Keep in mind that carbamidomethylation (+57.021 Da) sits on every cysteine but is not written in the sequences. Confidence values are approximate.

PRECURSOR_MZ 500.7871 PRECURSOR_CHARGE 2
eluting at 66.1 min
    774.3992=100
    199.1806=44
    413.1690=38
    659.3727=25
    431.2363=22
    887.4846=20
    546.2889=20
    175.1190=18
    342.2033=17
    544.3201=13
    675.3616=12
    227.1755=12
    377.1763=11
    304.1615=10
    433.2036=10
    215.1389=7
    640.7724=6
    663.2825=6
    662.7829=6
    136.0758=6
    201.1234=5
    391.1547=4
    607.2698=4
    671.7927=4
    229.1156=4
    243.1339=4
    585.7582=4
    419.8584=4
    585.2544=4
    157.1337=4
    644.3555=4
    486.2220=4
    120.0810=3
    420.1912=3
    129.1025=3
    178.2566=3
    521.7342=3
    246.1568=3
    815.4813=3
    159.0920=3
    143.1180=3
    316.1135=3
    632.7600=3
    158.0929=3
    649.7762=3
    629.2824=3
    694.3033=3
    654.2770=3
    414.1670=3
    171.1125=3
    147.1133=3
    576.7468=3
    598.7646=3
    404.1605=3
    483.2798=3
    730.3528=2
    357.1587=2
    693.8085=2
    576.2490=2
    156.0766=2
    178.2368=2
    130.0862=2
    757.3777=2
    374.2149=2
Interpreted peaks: 774.3992 [y6+], 199.1806 [a2+], 659.3727 [y5+], 887.4846 [y7+], 546.2889 [y4+], 175.1190 [y1+], 342.2033 [b3+], 227.1755 [b2+], 304.1615 [y2+], 433.2036 [y3+], 215.1389 [internal IE-CO], 243.1339 [internal IE], 158.0929 [y1-NH3+], 757.3777 [y6-NH3+]
Top hit: LLDLIEER
Confidence in the match: almost certain, 99%
Close rivals: nothing close
Calculated mass: 999.5601 Da | Intensity explained: 54% | Bonds covered: 7 of 7 | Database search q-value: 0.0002 | Measured neutral mass: 999.560 Da | Order taken from the database: none

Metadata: The specimen is from Moorella thermoacetica ATCC 39073. Experimental condition: strain: ATCC 39073. The peptides come from proteins digested with trypsin. Fragment spectra were generated by HCD and measured on Orbitrap Fusion Lumos.